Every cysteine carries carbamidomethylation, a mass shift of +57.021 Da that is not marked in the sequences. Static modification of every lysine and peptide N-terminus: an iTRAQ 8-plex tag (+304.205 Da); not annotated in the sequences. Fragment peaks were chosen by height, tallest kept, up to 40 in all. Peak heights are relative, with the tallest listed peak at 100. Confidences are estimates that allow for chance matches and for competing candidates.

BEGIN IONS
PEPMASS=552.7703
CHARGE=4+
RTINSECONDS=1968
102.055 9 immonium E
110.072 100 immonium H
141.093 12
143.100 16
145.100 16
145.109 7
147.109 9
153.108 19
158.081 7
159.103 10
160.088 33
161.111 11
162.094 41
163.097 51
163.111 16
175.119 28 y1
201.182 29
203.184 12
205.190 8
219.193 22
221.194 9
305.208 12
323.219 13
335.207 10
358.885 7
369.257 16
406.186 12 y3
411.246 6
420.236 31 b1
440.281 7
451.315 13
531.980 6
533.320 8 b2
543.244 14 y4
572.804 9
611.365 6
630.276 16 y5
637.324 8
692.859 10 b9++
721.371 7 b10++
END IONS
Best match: DLPWRPAEDGHSHACR - very strong
PTMs: only the fixed ones
Calculated mass: 2207.0597 Da
Precursor error: -3.5 ppm
Explained intensity: 35%
Protein match: Laminin subunit beta-2 (LAMB2, P55268)
Organism: Homo sapiens

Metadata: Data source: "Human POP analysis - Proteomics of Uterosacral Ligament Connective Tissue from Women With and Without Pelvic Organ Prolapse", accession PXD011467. Material from Homo sapiens was analysed. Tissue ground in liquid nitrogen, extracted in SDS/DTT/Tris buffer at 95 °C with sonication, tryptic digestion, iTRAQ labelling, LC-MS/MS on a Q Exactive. Sample conditions: material: uterosacral ligament connective tissue. Enzymatic digestion was performed using trypsin. MS/MS acquired on Q Exactive.